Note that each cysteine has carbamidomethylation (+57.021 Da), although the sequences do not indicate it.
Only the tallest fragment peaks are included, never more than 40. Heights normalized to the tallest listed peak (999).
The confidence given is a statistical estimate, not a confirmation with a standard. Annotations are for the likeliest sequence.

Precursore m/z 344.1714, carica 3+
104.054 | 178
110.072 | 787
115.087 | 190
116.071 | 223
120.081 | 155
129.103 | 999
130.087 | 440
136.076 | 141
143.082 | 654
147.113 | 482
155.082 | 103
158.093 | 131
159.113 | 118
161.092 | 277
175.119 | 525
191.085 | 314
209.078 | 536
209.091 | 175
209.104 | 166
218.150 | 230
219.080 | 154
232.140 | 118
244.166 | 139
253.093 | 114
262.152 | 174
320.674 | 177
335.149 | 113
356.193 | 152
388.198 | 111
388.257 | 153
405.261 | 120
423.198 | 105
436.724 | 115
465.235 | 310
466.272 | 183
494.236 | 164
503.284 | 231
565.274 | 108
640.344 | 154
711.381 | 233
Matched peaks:
147.113 y1+
218.150 y2+
388.257 y4+
503.284 y5+
640.344 y6+
320.674 y6++
711.381 y7+
356.193 y7++
465.235 y9++
129.103 y1-H2O+
130.087 y1-NH3+
161.092 a2+
423.198 internal HDGL
104.054 M immonium
110.072 H immonium
Ranking:
1. TSMAHDGLAK (firm, 99%)
Modifications: none
Elemental formula: C42H71N13O15S
Theoretical neutral mass: 1029.4913 Da
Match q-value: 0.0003
Protein: Uncharacterized protein (BOX15_Mlig011213g1, A0A267F9R6)
Position in protein: 26-35
Taxon: Macrostomum lignano
Measured neutral mass: 1029.492 Da

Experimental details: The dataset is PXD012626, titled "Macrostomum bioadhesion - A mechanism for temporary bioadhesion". Species sampled: Macrostomum lignano. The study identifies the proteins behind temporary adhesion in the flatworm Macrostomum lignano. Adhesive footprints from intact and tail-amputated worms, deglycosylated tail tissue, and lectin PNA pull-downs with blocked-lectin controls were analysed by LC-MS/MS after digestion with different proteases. Conditions of this sample: strain: DV1; material: tail tissue; extract: deglycosylated. The peptides come from proteins digested with trypsin. Acquired on Q Exactive with HCD.